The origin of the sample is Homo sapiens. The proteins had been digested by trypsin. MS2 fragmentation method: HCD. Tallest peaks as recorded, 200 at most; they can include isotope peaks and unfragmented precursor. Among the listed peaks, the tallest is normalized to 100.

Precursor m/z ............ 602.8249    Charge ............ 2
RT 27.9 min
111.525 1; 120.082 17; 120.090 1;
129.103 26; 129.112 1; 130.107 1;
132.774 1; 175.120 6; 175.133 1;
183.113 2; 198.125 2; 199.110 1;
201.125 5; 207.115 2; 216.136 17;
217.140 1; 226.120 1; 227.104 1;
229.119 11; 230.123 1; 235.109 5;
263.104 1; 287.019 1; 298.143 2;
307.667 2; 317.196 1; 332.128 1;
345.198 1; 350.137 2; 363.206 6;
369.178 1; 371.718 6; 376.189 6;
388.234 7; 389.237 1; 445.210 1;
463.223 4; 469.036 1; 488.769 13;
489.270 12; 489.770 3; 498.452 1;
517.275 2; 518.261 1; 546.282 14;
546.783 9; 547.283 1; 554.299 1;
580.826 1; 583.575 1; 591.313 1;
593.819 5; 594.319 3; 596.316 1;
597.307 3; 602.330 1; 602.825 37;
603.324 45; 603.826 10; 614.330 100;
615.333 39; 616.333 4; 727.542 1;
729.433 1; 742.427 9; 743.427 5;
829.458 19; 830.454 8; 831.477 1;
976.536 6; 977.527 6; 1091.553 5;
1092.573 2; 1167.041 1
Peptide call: IN[+0.9840]FSKPEAAAR, probability 99%
PTMs: deamidation on N2
Chemical formula: C53H85N15O17
Monoisotopic mass: 1203.6248 Da
Precursor mass error: +8.7 ppm
Share of listed intensity explained: 88%
Cleavages seen: 9 of 10
From protein: Calcipressin-3 (RCAN3, Q9UKA8)
Protein's organism: Homo sapiens
Measured neutral mass: 1203.635 Da
Order taken from the database: none
Identified fragments: F immonium 120.082, y1 175.120, internal SK-H2O 198.125, internal PE-CO 199.110, a2 201.125, internal FS-CO 207.115, internal SK 216.136, internal SK iso1 217.140, internal PE 227.104, b2 229.119, b2 iso1 230.123, internal FS 235.109, internal N[+0.9840]F 263.104, internal PEA 298.143, y6(2+) 307.667, y3 317.196, internal N[+0.9840]FS-H2O 332.128, internal N[+0.9840]FS 350.137, y7-NH3(2+) 363.206, internal PEAA 369.178, y7(2+) 371.718, b3 376.189, y4 388.234, y4 iso1 389.237, b4-H2O 445.210, b4 463.223, y9(2+) 488.769, y9(2+) iso1 489.270, y9(2+) iso2 489.770, y5 517.275, y10(2+) 546.282, y10(2+) iso1 546.783, y10(2+) iso2 547.283, b5 591.313, parent-H2O(2+) 593.819, parent-H2O(2+) iso1 594.319, y6-H2O 596.316, y6-NH3 597.307, parent(2+) 602.825, parent(2+) iso1 603.324, parent(2+) iso2 603.826, y6 614.330, y6 iso1 615.333, y6 iso2 616.333, y7 742.427, y7 iso1 743.427, y8 829.458, y9 976.536, y10 1091.553